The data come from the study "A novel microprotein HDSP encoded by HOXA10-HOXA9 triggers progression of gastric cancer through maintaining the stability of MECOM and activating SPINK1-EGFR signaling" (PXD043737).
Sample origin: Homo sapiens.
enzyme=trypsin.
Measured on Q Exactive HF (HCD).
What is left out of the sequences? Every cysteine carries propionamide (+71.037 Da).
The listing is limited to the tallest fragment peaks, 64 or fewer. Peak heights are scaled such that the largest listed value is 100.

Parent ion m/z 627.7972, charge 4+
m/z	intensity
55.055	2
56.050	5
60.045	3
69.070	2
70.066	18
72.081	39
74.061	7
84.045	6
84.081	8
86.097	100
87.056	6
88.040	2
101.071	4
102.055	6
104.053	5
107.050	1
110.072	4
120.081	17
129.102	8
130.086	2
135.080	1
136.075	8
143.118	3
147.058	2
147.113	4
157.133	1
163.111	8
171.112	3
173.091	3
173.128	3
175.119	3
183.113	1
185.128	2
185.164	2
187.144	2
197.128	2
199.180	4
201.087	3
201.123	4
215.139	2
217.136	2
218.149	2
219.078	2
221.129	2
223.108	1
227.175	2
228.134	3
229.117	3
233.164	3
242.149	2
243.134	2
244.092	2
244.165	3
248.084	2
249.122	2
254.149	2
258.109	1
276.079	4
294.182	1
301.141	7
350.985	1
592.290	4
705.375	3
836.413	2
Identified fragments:
- 60.045: S immonium
- 72.081: V immonium
- 74.061: y1²⁺
- 84.045: E-H2O immonium
- 84.081: K-NH3 immonium
- 86.097: L/I immonium
- 87.056: N immonium
- 88.040: D immonium
- 102.055: E immonium
- 104.053: M immonium
- 129.102: y1-H2O
- 130.086: y1-NH3
- 143.118: internal VA-CO
- 147.113: y1
- 171.112: internal VA
- 173.091: a2
- 201.087: b2
- 201.123: y2-NH3
- 218.149: y2
- 229.117: internal LD
- 244.092: internal DGA
- 258.109: b3
- 592.290: y6
- 705.375: y7
- 836.413: y8
Shortlist:
* AEGSDVANAVLDGADCIMLSGETAK, strong
Share of listed intensity explained: 63% | Backbone bonds with an ion: 7 of 24 | Measured neutral mass: 2507.160 Da | Stretches of unproven order: A1-E2, S4-I17, S20-T23